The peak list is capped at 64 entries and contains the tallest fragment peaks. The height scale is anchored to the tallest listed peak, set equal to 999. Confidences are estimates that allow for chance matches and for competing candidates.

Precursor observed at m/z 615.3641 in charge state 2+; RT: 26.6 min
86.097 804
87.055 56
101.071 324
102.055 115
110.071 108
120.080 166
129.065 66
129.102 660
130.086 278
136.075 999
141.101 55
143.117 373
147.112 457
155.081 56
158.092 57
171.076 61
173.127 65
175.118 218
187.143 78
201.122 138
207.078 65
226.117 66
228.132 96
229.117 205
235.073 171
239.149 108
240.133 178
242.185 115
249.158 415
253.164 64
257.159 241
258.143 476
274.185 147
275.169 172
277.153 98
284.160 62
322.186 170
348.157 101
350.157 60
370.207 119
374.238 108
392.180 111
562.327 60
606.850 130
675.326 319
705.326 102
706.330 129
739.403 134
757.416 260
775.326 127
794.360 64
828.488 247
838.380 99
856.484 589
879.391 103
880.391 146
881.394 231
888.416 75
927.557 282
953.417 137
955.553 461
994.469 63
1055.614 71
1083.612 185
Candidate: IRE[Carbamidomethyl]LTSVVQK
Reliability: less likely
Alternative assignments: nothing close
Fragment annotation:
Imm-L/I 86.10
Imm-Q 101.07
y1-H2O 129.10
y1-NH3 130.09
y1 147.11
b2-NH3 253.16
y2-H2O 257.16
y2-NH3 258.14
y2 275.17
b6-H2O++ 370.21
y3 374.24
p-NH3++ 606.85
b6-H2O 739.40
b6 757.42
a7 828.49
b7 856.48
a8 927.56
b8 955.55
a9 1055.61
b9 1083.61

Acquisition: Sample species: Phaeodactylum tricornutum. Sample conditions: material: cells. The proteins were cleaved with trypsin. The instrument in this experiment was Q Exactive Plus.